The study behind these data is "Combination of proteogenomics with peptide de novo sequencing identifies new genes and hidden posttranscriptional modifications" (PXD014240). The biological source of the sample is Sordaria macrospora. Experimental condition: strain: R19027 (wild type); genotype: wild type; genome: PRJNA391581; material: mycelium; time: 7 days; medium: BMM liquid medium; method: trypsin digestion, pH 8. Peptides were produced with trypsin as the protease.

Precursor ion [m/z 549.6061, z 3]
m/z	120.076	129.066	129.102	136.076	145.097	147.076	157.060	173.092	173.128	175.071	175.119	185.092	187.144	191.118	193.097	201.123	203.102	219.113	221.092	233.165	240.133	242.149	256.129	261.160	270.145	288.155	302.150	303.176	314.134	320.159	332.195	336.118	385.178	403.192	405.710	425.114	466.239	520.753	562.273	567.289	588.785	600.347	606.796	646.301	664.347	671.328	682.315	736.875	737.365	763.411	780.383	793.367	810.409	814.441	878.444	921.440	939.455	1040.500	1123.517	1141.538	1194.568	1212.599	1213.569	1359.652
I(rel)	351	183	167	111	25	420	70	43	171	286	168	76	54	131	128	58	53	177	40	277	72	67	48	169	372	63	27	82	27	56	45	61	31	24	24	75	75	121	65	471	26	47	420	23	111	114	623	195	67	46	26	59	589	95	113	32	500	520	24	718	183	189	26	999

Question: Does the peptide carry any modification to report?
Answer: Nope.

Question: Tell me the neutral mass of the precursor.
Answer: 1645.796 Da, calculated as (m/z − 1.00728) × 3.

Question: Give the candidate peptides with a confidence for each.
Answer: SSLFATTEKDTYQR
P(correct): 0.99

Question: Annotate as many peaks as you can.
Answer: 136.08 -> Imm-Y | 145.10 -> int(AT-CO) | 147.08 -> a2 | 157.06 -> b2-H2O | 173.09 -> int(AT) | 173.13 -> int(SL-CO) | 175.07 -> b2 | 175.12 -> y1 | 185.09 -> int(TT-H2O) | 191.12 -> int(FA-CO) | 201.12 -> int(SL) | 203.10 -> int(TT) | 219.11 -> int(FA) | 233.17 -> int(LF-CO) | 261.16 -> int(LF) | 270.15 -> b3-H2O | 288.16 -> b3 | 302.15 -> int(FAT-H2O) | 303.18 -> y2 | 320.16 -> int(FAT) | 332.20 -> int(LFA) | 405.71 -> y6(2+) | 466.24 -> y3 | 520.75 -> y8(2+) | 562.27 -> y9-H2O(2+) | 567.29 -> y4 | 606.80 -> y10(2+) | 671.33 -> y11-H2O(2+) | 682.32 -> y5 | 736.88 -> y12(2+) | 780.38 -> y13(2+) | 810.41 -> y6 | 921.44 -> y7-H2O | 939.46 -> y7 | 1040.50 -> y8 | 1141.54 -> y9 | 1194.57 -> y10-H2O | 1212.60 -> y10 | 1359.65 -> y11
Likely also present: GYDVTM[+15.9949]IQR, charge 2, m/z 549.76; its peaks: 221.09 -> b2 | 336.12 -> b3 | 664.35 -> y5 | 763.41 -> y6 | 878.44 -> y7